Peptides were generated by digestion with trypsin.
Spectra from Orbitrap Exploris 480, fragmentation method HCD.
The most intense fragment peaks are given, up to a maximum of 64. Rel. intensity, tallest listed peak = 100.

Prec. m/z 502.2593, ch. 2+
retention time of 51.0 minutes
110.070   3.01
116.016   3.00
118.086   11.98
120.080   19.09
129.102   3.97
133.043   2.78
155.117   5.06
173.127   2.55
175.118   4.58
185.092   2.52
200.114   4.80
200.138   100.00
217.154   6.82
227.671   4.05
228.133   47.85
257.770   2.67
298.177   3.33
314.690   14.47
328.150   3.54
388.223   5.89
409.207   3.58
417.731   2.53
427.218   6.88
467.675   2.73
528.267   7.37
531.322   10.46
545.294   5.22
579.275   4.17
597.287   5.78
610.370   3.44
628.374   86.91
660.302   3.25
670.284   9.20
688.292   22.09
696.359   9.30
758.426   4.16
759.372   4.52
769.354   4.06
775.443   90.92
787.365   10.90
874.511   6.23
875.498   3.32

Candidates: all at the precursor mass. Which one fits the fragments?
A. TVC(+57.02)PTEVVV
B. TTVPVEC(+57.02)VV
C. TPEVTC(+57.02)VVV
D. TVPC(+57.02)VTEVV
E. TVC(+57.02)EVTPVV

Chosen: C (TPEVTC(+57.02)VVV). Matched b and y ions per candidate: 4 for A, 3 for B, 7 for C, 4 for D and 3 for E.

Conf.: 0.99
Assigned peaks: y1 = 118.086; y2 = 217.154; b3 = 328.150; b4 = 427.218; b5 = 528.267; b6 = 688.292; b7 = 787.365; b4-H2O = 409.207; b6-H2O = 670.284; b7-H2O = 769.354; a6 = 660.302; a7 = 759.372; Imm-C(cam) = 133.043